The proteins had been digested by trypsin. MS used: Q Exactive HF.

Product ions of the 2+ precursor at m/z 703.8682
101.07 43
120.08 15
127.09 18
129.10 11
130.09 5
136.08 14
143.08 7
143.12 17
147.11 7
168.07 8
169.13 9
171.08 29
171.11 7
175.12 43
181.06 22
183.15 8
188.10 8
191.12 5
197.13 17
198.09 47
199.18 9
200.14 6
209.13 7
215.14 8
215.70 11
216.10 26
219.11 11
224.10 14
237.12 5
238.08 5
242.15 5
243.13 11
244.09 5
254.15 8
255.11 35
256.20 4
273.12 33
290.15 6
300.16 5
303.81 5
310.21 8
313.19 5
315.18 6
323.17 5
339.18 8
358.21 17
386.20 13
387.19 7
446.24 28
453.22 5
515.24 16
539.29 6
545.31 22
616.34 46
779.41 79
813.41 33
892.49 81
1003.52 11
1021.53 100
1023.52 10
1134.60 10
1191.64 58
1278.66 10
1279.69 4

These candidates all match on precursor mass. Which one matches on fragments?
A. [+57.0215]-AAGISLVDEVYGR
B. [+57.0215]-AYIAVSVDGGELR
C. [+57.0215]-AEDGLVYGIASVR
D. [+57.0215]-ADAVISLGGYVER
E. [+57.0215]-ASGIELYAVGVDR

The answer is [+57.0215]-ASGIELYAVGVDR, option E. Ion types: b and y; matched: 2 for A, 2 for B, 2 for C, 3 for D and 14 for E.

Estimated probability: 85%
Fragment annotation: 175.12 = y1 | 290.15 = y2 | 446.24 = y4 | 545.31 = y5 | 616.34 = y6 | 779.41 = y7 | 892.49 = y8 | 1021.53 = y9 | 1191.64 = y11 | 1278.66 = y12 | 216.10 = b2 | 273.12 = b3 | 386.20 = b4 | 515.24 = b5 | 1003.52 = y9-H2O | 198.09 = b2-H2O | 255.11 = b3-H2O | 101.07 = a1 | 188.10 = a2 | 358.21 = a4 | 143.12 = internal GI-CO | 171.11 = internal GI | 215.14 = internal IE-CO | 243.13 = internal IE | 300.16 = internal GIE | 136.08 = imm(Y)